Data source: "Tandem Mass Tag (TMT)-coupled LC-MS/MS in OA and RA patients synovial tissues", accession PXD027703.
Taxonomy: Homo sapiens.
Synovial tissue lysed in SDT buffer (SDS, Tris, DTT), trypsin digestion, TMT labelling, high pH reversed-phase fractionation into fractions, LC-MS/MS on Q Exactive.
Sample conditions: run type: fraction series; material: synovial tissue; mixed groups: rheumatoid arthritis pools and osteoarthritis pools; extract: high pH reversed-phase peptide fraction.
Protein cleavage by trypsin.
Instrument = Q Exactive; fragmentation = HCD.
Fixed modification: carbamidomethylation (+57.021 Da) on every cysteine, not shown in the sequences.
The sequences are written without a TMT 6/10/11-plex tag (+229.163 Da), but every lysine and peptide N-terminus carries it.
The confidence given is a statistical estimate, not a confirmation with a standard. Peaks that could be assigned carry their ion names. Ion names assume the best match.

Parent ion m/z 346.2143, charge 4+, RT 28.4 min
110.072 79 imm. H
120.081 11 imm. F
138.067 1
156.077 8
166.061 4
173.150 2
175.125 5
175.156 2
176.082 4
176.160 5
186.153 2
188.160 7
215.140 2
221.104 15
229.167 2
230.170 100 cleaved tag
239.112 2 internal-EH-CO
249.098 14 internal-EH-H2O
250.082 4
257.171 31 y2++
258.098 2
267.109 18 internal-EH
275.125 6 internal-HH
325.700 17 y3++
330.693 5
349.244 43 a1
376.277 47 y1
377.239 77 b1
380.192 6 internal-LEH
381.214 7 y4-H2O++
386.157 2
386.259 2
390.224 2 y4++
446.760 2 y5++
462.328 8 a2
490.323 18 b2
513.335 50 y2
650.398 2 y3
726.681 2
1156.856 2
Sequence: FLLEHHK
Chance of being right: 0.99
Modified residues: only the fixed ones
Calculated mass: 1380.8284 Da
Precursor mass error: -0.2 ppm
Bonds covered: 6 of 6
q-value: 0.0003
Source protein: DCN1-like protein 1 (DCUN1D1, Q96GG9)
Protein positions: 199-205
Organism: Homo sapiens
Observed mass: 1380.828 Da